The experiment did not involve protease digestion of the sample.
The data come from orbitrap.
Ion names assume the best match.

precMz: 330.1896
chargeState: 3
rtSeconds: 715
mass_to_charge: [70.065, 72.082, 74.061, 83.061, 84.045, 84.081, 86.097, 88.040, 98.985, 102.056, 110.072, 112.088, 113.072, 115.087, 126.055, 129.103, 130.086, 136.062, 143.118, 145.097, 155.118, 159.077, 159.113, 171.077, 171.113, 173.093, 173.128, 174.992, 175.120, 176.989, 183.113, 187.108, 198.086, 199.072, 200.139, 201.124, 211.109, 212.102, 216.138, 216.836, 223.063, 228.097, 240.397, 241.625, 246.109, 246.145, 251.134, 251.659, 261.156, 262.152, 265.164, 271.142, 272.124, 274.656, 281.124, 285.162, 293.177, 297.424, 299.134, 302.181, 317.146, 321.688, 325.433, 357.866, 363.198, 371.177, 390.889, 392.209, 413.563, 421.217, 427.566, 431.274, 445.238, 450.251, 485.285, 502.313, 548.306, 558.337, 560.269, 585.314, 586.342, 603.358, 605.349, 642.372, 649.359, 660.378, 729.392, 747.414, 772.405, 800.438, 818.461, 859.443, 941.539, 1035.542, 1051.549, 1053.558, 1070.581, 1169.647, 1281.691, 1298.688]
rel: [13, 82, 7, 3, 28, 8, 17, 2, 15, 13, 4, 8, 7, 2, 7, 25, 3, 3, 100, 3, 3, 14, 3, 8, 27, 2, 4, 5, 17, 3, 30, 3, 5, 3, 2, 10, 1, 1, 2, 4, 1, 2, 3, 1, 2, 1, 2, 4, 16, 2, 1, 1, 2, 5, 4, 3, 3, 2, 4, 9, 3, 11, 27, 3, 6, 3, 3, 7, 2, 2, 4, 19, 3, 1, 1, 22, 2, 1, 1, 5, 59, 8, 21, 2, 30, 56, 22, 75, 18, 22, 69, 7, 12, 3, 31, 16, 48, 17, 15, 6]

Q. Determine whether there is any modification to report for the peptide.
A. The answer is no.

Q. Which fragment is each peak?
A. y1 +R at 175.12 | y4 +KGA at 431.27 | y4²⁺ at 216.14 | y5 +A at 502.31 | y5²⁺ at 251.66 | y6 +T at 603.36 | y6²⁺ at 302.18 | y7 +G at 660.38 | y8 +S at 747.41 | b2 +AV at 171.11 | y5-NH3 at 485.29 | y6-H2O²⁺ at 293.18 | y7-H2O at 642.37 | y7-H2O²⁺ at 321.69 | y9-H2O at 800.44 | b9-H2O²⁺ at 363.20 | a2 at 143.12 | TA-CO internal at 145.10 | AS internal at 159.08 | TA internal at 173.09 | AK internal at 200.14 | SGT-H2O internal at 228.10 | SGT internal at 246.11 | ASGT internal at 317.15 | imm. V at 72.08 | imm. T at 74.06 | imm. K-NH3 at 84.08 | imm. R-NH3 at 112.09

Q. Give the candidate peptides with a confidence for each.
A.
1) AVASGTAKGAR [almost certain]

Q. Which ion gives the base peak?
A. The signal at m/z 143.118 corresponds to a2, namely the first 2 residues (AV), charge 1+, minus CO.

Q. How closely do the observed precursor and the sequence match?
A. Calculated m/z 330.1893 implies an error of +0.8 ppm.

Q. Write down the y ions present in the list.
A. y1, y4, y5, y6, y7 and y8.

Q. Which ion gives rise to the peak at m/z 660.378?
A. m/z 660.378 is assigned as y7, that is, the last 7 residues (GTAKGAR), charge 1+.